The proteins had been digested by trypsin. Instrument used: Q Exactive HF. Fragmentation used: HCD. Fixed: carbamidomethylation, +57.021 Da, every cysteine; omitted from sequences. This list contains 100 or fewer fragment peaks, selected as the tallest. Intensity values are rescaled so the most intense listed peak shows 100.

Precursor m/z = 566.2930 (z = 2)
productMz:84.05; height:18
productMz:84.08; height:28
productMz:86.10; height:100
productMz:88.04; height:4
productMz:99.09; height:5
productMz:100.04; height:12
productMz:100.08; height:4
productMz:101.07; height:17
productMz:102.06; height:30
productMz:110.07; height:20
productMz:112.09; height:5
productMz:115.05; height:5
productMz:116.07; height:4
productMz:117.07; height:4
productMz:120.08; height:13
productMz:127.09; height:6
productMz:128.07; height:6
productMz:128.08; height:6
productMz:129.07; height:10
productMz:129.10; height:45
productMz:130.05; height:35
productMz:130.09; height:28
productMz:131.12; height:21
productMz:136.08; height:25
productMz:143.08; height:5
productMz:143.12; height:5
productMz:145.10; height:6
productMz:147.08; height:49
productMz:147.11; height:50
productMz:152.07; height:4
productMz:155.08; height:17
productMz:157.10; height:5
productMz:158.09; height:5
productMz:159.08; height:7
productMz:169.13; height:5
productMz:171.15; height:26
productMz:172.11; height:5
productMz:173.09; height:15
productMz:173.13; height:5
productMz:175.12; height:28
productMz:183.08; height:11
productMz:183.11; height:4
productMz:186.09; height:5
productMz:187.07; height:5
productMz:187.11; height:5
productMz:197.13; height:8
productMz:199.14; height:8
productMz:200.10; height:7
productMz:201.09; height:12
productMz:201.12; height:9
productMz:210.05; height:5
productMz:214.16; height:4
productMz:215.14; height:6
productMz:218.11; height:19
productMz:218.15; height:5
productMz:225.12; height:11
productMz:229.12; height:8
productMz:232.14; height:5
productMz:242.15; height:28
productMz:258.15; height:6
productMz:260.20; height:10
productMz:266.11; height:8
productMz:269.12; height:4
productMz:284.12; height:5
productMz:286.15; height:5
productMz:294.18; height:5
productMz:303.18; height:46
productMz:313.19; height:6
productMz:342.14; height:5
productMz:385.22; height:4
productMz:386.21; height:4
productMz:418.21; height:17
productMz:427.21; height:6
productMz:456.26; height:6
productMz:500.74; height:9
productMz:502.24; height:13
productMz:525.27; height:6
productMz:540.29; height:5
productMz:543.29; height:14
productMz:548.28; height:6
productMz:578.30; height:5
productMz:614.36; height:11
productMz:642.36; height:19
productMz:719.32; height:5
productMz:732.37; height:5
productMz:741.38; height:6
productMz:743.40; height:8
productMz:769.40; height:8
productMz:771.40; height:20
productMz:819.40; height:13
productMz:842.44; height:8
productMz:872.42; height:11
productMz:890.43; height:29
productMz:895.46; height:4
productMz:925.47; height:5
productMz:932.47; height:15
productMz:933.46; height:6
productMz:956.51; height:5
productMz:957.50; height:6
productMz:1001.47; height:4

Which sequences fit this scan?
IQASNSLN[+0.9840]AGR [secure, 98%]

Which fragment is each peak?
86.10: immonium L/I; 303.18: y3; 890.43: y9; 175.12: y1; 242.15: b2; 84.05: immonium Q-NH3; 418.21: y4; 101.07: immonium Q; 819.40: y8; 225.12: b2-NH3; 872.42: y9-H2O; 500.74: y10-H2O(2+); 313.19: b3; 112.09: immonium R-NH3; 158.09: y1-NH3; 732.37: y7; 286.15: y3-NH3; 232.14: y2; 1001.47: y10-NH3; 214.16: a2

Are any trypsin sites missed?
Missed sites: 0.

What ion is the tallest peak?
The signal at m/z 86.10 corresponds to immonium L/I, namely the immonium ion of leucine or isoleucine.

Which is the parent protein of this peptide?
V-type proton ATPase subunit E (vha-8, Q95X44, Caenorhabditis elegans), residues 70 to 80.